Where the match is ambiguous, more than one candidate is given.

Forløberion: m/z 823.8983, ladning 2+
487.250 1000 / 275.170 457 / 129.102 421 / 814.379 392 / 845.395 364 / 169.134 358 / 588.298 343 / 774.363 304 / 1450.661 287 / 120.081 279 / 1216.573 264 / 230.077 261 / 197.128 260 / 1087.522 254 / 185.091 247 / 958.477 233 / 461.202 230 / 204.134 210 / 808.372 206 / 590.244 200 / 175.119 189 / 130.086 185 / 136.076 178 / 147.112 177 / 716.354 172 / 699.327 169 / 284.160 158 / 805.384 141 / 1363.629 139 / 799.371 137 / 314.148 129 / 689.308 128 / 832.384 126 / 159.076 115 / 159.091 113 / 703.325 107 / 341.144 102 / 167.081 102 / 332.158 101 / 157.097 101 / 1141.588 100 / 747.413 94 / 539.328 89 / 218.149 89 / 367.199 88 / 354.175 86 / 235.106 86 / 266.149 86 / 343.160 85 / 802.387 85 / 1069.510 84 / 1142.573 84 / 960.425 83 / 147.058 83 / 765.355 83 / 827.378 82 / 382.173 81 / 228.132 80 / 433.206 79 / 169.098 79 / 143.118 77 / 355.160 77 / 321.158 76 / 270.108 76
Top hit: VPSFEELEQTPD[Carbamidomethyl]AK (0.70)
Precursor neutral mass: 1645.782 Da
Fragment ions: {"y1 +K": 147.112, "y2 +A": 218.149, "y4 +PD[Carbamidomethyl]": 487.250, "y5 +T": 588.298, "y6 +Q": 716.354, "y7 +E": 845.395, "y8 +L": 958.477, "y9 +E": 1087.522, "y10 +E": 1216.573, "y11 +F": 1363.629, "y12 +S": 1450.661, "y13²⁺ +P": 774.363, "b2 +VP": 197.128, "b3 +S": 284.160, "b6 +FEE": 689.308, "b7 +L": 802.387, "y1-H2O": 129.102, "y1-NH3": 130.086, "y6-NH3": 699.327, "y7-H2O": 827.378, "y9-H2O": 1069.510, "y13-H2O²⁺": 765.355, "b3-H2O": 266.149, "a2": 169.134, "internal-PS-CO": 157.097, "internal-PS-H2O": 167.081, "internal-PS": 185.091, "internal-SF": 235.106, "internal-PD[Carbamidomethyl]": 270.108, "internal-PSF-H2O": 314.148, "internal-PSF": 332.158, "internal-PD[Carbamidomethyl]A": 341.144, "internal-PSFE": 461.202, "internal-PSFEE": 590.244, "internal-PSFEEL": 703.325, "immonium F": 120.081}

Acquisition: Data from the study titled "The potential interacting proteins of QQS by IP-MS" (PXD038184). The sample analysed here came from Arabidopsis thaliana. The sample: material: anthers; time: flower stage 12-15; extract: immunoprecipitate. The digestion used trypsin. Tandem mass spectra were obtained on LTQ by means of HCD fragmentation.